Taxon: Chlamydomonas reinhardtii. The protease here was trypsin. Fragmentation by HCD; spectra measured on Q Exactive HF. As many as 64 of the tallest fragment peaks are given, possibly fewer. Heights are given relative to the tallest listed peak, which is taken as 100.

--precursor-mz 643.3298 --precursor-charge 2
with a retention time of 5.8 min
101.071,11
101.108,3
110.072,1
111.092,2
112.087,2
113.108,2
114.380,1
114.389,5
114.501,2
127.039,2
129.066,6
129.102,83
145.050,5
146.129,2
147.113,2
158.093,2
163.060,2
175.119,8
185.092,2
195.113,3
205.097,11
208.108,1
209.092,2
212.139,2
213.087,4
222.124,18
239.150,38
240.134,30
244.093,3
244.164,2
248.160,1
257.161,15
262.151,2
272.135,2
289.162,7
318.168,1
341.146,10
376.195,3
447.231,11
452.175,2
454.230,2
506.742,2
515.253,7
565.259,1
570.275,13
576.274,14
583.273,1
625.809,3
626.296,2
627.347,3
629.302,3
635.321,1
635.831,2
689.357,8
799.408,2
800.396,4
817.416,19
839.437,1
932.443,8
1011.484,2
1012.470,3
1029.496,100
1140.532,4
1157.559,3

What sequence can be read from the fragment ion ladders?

The precursor's neutral mass is 1284.645 Da, given m/z 643.3298 and charge 2+.

Series: y; read from: C-terminus; start: water plus a proton (19.018):
y1 175.119: +156.101 = R
y2 262.151: +87.032 = S
y3 376.195: +114.044 = N
y4 447.231: +71.036 = A
y5 576.274: +129.043 = E
y6 689.357: +113.083 = L/I
y7 817.416: +128.059 = Q
y8 932.443: +115.027 = D
y9 1029.496: +97.053 = P
y10 1157.559: +128.063 = Q
Gap from the last y ion to MH+: 128.09 = K

Assigned peptide KQPDQIEANSR, theoretical mass 1284.642 Da. Note that the steps do not separate L from I.

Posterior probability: 0.99
Fragment matches:
* 1029.496 = y9+
* 239.150 = b2-H2O+
* 240.134 = b2-NH3+
* 817.416 = y7+
* 257.161 = b2+
* 576.274 = y5+
* 570.275 = y10-H2O++
* 447.231 = y4+
* 101.071 = Imm-Q
* 341.146 = internal QPD
* 175.119 = y1+
* 689.357 = y6+
* 932.443 = y8+
* 515.253 = y9++
* 213.087 = internal PD
* 800.396 = y7-NH3+
* 1140.532 = y10-NH3+
* 1012.470 = y9-NH3+
* 1157.559 = y10+
* 376.195 = y3+
* 101.108 = a1+
* 244.093 = internal DQ
* 454.230 = internal PDQI
* 799.408 = y7-H2O+
* 185.092 = internal PD-CO
* 1011.484 = y9-H2O+
* 158.093 = y1-NH3+
* 506.742 = y9-NH3++
* 262.151 = y2+
* 112.087 = Imm-R-NH3
* 583.273 = internal PDQIE